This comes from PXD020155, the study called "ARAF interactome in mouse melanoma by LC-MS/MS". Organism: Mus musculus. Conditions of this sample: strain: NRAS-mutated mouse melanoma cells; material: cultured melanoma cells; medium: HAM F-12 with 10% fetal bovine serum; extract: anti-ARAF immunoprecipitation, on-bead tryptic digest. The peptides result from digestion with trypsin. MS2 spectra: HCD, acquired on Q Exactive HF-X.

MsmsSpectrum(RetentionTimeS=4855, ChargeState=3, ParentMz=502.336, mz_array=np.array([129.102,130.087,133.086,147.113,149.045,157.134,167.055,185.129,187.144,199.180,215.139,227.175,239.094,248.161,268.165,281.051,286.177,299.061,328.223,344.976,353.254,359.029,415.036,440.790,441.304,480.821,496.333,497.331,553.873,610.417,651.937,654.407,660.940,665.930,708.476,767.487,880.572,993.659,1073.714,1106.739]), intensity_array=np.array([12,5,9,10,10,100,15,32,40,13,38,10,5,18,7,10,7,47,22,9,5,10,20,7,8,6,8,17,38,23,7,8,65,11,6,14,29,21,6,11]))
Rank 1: ALTLLIILRHLTK 99%
Theoretical neutral mass: 1503.9865 Da
Protein match: HECT domain E3 ubiquitin protein ligase 4 (Hectd4, E9Q2E4)
Species: Mus musculus
Residues the ladder does not order: A1-L2, R9-L11
Peak labels:
y1-H2O	129.102
y1-NH3	130.087
y1	147.113
a2	157.134
b2	185.129
int. LT-CO	187.144
int. LL-CO	199.180
int. LT	215.139
int. LL	227.175
y2	248.161
b3-H2O	268.165
b3	286.177
int. LTL	328.223
y7++	440.790
int. LTLL	441.304
precursor-H2O+++	496.333
y8++	497.331
y9++	553.873
y10++	610.417
y11-H2O++	651.937
y5	654.407
y11++	660.940
y12-H2O++	708.476
y6	767.487
y7	880.572
y8	993.659
y9	1106.739